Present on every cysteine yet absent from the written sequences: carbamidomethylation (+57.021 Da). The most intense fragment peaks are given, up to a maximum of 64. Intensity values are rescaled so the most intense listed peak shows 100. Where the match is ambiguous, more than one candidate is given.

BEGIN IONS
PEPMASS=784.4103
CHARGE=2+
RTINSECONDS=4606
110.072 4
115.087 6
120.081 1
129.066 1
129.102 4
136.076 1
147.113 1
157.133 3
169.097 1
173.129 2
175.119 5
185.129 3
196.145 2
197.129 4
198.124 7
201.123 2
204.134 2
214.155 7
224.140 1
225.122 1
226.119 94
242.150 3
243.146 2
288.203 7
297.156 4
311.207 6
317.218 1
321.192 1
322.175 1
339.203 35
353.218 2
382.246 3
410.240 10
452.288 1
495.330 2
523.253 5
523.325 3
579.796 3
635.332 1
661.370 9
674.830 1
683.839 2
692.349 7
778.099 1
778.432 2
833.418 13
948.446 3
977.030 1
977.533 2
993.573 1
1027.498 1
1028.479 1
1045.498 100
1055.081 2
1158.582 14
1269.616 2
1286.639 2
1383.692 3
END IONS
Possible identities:
* IAPQIPDGDMLELR - 0.99
Molecular formula: C68H114N18O22S; Error: -1.0 ppm; Explained intensity: 86%; Cleavages seen: 9 of 13; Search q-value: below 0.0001; Protein: ABC transporter, permease protein (MXAN_2429, Q1D9M4); Residues whose order the peaks leave open: I1-A2, G8-D9, M10-E12
Peaks accounted for:
| m/z | ion |
|---|---|
| 157.133 | a2 |
| 169.097 | int AP |
| 175.119 | y1 |
| 185.129 | b2 |
| 198.124 | int PQ-CO |
| 214.155 | int QI-CO |
| 226.119 | int PQ |
| 242.150 | int QI |
| 288.203 | y2 |
| 297.156 | int APQ |
| 339.203 | int PQI |
| 382.246 | a4 |
| 410.240 | b4 |
| 495.330 | a5 |
| 523.253 | y9(2+) |
| 523.325 | b5 |
| 579.796 | y10(2+) |
| 661.370 | y5 |
| 683.839 | y12-NH3(2+) |
| 692.349 | y12(2+) |
| 833.418 | y7 |
| 948.446 | y8 |
| 1028.479 | y9-NH3 |
| 1045.498 | y9 |
| 1158.582 | y10 |
| 1269.616 | y11-NH3 |
| 1286.639 | y11 |
| 1383.692 | y12 |

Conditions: The biological material was derived from Myxococcus xanthus DK 1622. Recorded for this sample: strain: DK1622 derivative. The proteins underwent trypsin digestion. Instrument used: Q Exactive.